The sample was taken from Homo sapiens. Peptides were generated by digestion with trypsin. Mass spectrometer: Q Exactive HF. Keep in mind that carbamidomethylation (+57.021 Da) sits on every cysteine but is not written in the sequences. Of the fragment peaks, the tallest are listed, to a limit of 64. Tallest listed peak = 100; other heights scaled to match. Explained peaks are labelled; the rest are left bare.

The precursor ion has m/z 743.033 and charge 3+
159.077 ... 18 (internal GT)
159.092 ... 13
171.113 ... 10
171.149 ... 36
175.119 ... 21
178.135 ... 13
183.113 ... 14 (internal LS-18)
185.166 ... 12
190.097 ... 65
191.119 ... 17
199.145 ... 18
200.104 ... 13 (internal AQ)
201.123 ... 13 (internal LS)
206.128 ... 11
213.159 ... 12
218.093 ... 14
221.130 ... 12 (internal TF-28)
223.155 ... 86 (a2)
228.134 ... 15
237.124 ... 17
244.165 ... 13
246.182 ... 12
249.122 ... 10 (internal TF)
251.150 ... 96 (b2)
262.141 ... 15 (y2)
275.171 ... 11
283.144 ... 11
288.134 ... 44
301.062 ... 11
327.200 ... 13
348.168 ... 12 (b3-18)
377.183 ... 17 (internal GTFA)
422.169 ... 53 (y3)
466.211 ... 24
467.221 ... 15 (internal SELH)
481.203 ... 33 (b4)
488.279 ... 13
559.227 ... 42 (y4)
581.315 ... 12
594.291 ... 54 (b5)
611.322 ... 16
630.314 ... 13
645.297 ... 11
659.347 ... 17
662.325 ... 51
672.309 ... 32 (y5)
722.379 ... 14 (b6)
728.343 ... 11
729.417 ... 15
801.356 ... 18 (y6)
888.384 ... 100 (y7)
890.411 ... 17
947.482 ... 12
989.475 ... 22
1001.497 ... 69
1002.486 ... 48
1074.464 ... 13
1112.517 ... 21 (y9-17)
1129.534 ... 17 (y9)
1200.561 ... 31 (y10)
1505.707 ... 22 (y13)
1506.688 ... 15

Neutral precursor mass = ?
The expression (m/z − 1.00728) × 3 evaluates to 2226.077 Da.

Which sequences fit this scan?
HLDDLKGTFAQLSELHCDK [99%]